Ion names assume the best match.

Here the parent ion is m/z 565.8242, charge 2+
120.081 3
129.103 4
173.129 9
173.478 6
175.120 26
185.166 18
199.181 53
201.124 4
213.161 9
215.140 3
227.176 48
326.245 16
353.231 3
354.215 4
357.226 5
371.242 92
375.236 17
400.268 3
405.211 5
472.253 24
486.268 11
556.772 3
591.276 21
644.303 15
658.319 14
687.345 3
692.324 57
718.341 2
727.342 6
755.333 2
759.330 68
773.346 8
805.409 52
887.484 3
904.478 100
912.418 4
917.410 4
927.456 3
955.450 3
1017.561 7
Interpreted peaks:
y1	175.12
int. IV-CO	185.17
a2	199.18
int. IV	213.16
int. IT	215.14
b2	227.18
b3	326.25
y3	405.21
y5	591.28
y6	692.32
y7	805.41
y8	904.48
y9	1017.56
Matches:
#1 IIVITGETER (prob. 99%)
PTMs: none
Precursor error: -0.4 ppm
Share of listed intensity explained: 56%
Bond coverage: 7 of 9
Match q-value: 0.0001
Neutral mass: 1129.634 Da
Order taken from the database: G6-E7, T8-E9

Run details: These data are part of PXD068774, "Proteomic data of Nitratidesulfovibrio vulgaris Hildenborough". Sample: Nitratidesulfovibrio vulgaris str. Hildenborough. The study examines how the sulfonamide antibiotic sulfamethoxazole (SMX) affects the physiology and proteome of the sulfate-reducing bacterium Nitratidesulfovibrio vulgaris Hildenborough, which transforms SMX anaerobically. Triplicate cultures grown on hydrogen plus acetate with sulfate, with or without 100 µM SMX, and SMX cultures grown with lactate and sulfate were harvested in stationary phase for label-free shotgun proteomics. The sample: strain: Hildenborough DSM 644; material: whole cell pellet; treatment: no sulfamethoxazole; dose: 0 µM; medium: hydrogen, acetate, sulfate; time: day 31, late stationary phase; extract: tryptic digest of crude extract. Cleavage enzyme: trypsin. Fragmentation was carried out by HCD, with Orbitrap Fusion as the instrument.